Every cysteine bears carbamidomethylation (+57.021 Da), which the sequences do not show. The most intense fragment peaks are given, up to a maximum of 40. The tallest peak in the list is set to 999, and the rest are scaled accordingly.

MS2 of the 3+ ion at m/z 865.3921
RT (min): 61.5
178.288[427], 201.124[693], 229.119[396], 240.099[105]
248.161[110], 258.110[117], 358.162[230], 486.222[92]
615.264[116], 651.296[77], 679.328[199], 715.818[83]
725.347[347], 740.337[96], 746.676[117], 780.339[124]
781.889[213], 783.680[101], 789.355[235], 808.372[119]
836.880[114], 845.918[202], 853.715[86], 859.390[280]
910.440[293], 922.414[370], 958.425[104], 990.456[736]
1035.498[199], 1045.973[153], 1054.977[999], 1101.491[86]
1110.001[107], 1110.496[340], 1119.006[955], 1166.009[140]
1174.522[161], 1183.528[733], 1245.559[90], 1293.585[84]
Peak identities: 201.124: a2+ | 229.119: b2+ | 240.099: int EQ-H2O | 248.161: y2+ | 258.110: int EQ | 358.162: b3+ | 486.222: b4+ | 615.264: b5+ | 651.296: b10++ | 679.328: y6+ | 715.818: b11++ | 725.347: y12++ | 780.339: b12++ | 781.889: y13++ | 789.355: y19+++ | 808.372: y7+ | 836.880: b13++ | 845.918: y14++ | 859.390: p-H2O+++ | 910.440: y15++ | 922.414: y8+ | 958.425: b15++ | 990.456: y16++ | 1035.498: y9+ | 1045.973: y17-H2O++ | 1054.977: y17++ | 1110.001: y18-H2O++ | 1110.496: y18-NH3++ | 1119.006: y18++ | 1174.522: y19-H2O++ | 1183.528: y19++ | 1293.585: y11+
Best candidate: DLEQECEQLREELNETNSETK, probability 0.99
Formula: C103H168N30O46S; Theoretical neutral mass: 2593.1450 Da; Precursor mass error: +3.7 ppm; Backbone bonds with an ion: 15 of 20; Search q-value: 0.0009; Source protein: DNA-directed RNA polymerase subunit beta' (rpoC, P0A8T8); Species: Escherichia coli; Measured neutral mass: 2593.154 Da; Order not fixed by the main ion series: D1-L2, T16-E19, T20-K21

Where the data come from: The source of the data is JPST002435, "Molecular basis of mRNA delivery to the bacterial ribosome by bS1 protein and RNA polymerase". Sample source (organism): Escherichia coli. Conditions of this sample: fraction: peptide SEC fraction 8. The peptides result from digestion with trypsin. MS/MS on Orbitrap Fusion Lumos, fragmentation by HCD.